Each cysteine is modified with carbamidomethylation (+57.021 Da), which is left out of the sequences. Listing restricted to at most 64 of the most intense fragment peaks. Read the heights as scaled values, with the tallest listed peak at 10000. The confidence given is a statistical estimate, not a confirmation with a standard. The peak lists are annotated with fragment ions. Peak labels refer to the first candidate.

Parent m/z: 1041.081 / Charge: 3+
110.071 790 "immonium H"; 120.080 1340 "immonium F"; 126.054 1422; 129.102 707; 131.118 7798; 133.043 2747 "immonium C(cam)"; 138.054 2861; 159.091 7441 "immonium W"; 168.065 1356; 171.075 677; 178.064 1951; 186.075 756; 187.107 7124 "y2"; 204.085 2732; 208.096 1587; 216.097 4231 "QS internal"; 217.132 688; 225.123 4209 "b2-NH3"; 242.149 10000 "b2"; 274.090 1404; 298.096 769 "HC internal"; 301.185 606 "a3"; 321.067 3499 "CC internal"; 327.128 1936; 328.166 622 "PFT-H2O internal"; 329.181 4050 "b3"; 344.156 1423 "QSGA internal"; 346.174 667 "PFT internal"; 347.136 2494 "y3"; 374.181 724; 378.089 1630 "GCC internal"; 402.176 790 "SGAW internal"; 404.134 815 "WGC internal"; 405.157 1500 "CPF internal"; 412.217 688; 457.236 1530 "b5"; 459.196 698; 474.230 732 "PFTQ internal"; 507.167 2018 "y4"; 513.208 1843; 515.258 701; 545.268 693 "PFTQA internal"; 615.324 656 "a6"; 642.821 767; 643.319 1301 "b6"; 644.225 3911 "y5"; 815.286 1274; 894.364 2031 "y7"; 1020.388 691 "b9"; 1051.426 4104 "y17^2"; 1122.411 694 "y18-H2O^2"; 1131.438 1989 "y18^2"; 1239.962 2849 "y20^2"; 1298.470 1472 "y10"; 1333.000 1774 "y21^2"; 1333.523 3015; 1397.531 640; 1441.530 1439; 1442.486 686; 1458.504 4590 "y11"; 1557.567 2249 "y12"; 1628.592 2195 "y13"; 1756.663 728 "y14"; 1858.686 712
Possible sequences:
- LQSGAWGCCPFTQAVCCEDHIHCCPA (confidence 99%)
PTMs: only the fixed ones
Calculated mass: 3120.2227 Da
Source protein: Progranulin (GRN, P28799)
Protein positions: 299-324

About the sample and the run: The material is from Homo sapiens. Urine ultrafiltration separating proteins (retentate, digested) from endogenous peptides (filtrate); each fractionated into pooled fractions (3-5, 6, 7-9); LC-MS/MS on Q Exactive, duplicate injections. Conditions of this sample: material: urine; clinical group: healthy; extract: protein fraction (ultrafiltration retentate, digested); fraction: fraction 6; method: LC-MS/MS, Q Exactive. These are HCD spectra.